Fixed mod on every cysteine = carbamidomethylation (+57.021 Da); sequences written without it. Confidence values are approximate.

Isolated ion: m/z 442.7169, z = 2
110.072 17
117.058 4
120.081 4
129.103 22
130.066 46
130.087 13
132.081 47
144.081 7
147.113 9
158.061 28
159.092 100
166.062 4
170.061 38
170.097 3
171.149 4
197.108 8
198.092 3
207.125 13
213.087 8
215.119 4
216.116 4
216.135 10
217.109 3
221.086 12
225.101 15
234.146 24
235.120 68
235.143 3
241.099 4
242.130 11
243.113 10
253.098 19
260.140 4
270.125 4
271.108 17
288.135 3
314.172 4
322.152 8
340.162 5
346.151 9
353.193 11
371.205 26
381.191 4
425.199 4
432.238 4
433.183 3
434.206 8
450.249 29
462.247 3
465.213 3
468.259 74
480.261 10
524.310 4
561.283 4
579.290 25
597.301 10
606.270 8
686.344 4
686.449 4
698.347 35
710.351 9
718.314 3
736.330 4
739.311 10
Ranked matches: {"WTEPHSK": "99%"}
Molecular formula: C40H57N11O12 | Precursor error: +0.5 ppm | Share of listed intensity explained: 58% | Cleavages seen: 6 of 6 | Species: Homo sapiens | Observed mass: 883.419 Da | Stretches of unproven order: none
Fragment annotation: 147.113 y1 | 234.146 y2 | 371.205 y3 | 468.259 y4 | 597.301 y5 | 698.347 y6 | 288.135 b2 | 129.103 y1-H2O | 130.087 y1-NH3 | 216.135 y2-H2O | 353.193 y3-H2O | 450.249 y4-H2O | 579.290 y5-H2O | 270.125 b2-H2O | 260.140 a2 | 434.206 p-NH3++ | 207.125 int(PH-CO) | 225.101 int(HS) | 235.120 int(PH) | 322.152 int(PHS) | 465.213 int(TEPH) | 110.072 immonium H | 159.092 immonium W

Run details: The sample was taken from Homo sapiens. Method used for fragmentation: HCD.